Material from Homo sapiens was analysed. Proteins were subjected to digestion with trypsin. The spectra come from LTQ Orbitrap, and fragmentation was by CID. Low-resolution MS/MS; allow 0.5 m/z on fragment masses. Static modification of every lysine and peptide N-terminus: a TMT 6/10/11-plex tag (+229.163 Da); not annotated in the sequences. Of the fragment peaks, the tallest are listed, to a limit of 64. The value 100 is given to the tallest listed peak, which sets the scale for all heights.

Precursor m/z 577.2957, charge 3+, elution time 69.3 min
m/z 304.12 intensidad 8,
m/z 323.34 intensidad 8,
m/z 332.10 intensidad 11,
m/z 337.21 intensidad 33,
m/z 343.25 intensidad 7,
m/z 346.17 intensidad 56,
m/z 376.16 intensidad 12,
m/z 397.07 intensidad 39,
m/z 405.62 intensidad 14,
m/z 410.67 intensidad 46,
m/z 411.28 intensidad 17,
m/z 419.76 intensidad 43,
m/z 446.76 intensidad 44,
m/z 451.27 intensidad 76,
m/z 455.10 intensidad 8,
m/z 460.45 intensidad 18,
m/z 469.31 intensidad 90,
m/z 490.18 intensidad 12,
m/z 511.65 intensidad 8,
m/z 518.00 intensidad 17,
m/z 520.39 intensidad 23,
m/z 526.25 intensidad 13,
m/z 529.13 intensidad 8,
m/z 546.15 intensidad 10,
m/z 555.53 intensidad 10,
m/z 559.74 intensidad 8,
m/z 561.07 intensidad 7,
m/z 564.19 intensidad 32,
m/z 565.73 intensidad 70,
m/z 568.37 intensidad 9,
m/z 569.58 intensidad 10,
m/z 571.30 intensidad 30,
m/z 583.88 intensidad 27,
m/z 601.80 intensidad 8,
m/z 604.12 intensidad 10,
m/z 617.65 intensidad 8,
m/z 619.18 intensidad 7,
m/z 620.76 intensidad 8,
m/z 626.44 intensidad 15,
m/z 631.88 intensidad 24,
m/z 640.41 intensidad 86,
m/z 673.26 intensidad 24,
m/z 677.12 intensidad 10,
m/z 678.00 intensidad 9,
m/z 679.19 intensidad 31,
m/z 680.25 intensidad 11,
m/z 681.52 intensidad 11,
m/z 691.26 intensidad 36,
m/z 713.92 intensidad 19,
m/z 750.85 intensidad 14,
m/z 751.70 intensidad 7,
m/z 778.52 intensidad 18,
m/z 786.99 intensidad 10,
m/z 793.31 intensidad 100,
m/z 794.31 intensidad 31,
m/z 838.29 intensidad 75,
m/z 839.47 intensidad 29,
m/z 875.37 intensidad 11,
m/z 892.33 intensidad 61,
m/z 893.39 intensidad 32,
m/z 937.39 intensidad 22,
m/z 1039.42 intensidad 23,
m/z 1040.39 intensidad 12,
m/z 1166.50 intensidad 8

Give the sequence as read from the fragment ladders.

The neutral mass calculated from the precursor m/z 577.2957 and charge 3+ is 1728.865 Da.

Start at 19.018 (water plus a proton) and follow the y series from the C-terminus:
y2 304.12: +285.10 = a gap that could be E + R, or V + W
y3 451.27: +147.15 = F
y4 564.19: +112.92 = L/I
y5 679.19: +115.00 = D
y6 793.31: +114.12 = N
y7 892.33: +99.02 = V
y8 1039.42: +147.09 = F
Whole peptide (MH+) minus the last y ion: 690.45 = a stretch that the mass alone does not identify

b series, N-terminal end first, starting from the mass of a proton (1.007):
b1 343.25: +342.24 = L/I with the terminal +229.16
b2 490.18: +146.93 = perhaps F, or M(+15.99)
b3 604.12: +113.94 = N
b4 691.26: +87.14 = S
b5 838.29: +147.03 = F
b6 937.39: +99.10 = V
b8 1166.50: +229.11 = a gap that could be D + N, or Q + T

These singly charged ions give only part of the sequence: L[gap 146.93]NSFVNDLF[gap 285.10]. L = Leu or Ile.

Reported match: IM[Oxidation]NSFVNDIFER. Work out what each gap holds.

M[Oxidation] weighs 147.035, for the gap of 146.93.
ER weighs 285.144, for the gap of 285.10.
Whole peptide: calculated 1728.871 Da, measured 1728.865.

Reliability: 99%
Peak annotations: 304.12 (y2), 343.25 (b1), 397.07 (y6^2), 446.76 (y7^2), 451.27 (y3), 469.31 (b6^2), 490.18 (b2), 520.39 (y8^2), 526.25 (b7^2), 546.15 (y4-18), 564.19 (y4), 571.30 (precursor-18^3), 583.88 (b8^2), 604.12 (b3), 620.76 (y10^2), 640.41 (b9^2), 673.26 (b4-18), 679.19 (y5), 680.25 (y5 13C), 691.26 (b4), 713.92 (b10^2), 778.52 (b11^2), 793.31 (y6), 794.31 (y6 13C), 838.29 (b5), 839.47 (b5 13C), 892.33 (y7), 893.39 (y7 13C), 937.39 (b6), 1039.42 (y8), 1040.39 (y8 13C), 1166.50 (b8)